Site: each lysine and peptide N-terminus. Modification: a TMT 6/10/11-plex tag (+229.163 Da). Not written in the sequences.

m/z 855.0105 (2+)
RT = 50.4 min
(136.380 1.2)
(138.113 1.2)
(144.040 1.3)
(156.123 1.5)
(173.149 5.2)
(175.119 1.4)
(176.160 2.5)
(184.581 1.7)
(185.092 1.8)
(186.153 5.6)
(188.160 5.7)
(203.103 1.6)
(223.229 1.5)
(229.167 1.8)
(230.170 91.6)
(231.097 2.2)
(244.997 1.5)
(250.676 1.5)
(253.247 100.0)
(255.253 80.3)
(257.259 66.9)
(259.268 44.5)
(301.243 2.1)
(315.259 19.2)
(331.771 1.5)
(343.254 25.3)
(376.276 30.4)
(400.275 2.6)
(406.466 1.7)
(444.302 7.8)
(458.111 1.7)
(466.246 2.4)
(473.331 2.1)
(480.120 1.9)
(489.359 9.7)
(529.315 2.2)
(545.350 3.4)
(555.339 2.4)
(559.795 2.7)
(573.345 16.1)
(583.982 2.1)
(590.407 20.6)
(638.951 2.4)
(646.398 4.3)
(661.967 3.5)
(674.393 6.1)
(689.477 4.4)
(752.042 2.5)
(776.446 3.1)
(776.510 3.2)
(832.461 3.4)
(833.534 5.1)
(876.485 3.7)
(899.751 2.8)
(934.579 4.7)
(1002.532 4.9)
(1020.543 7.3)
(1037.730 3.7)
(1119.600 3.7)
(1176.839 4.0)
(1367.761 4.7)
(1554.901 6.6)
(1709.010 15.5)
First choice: ITETTTGSVTLK
Match confidence: 99%
Alternative assignments: none
Precursor error: +2.4 ppm | Matched intensity: 43% | Cleavages seen: 11 of 11 | Measured neutral mass: 1708.006 Da | Order not fixed by the main ion series: none
Fragment annotation:
230.170  whole tag
315.259  a1
343.254  b1
376.276  y1
444.302  b2
489.359  y2
545.350  a3
555.339  b3-18
573.345  b3
590.407  y3
646.398  a4
674.393  b4
689.477  y4
776.510  y5
833.534  y6
876.485  b6
934.579  y7
1002.532  b8-18
1020.543  b8
1119.600  b9
1709.010  p

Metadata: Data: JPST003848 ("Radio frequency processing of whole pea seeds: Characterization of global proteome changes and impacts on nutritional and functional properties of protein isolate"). Sampled organism(s): Lathyrus oleraceus subsp. oleraceus. Sample conditions: material: seed protein isolate. The digest was prepared with trypsin. Instrument for these spectra: Q Exactive.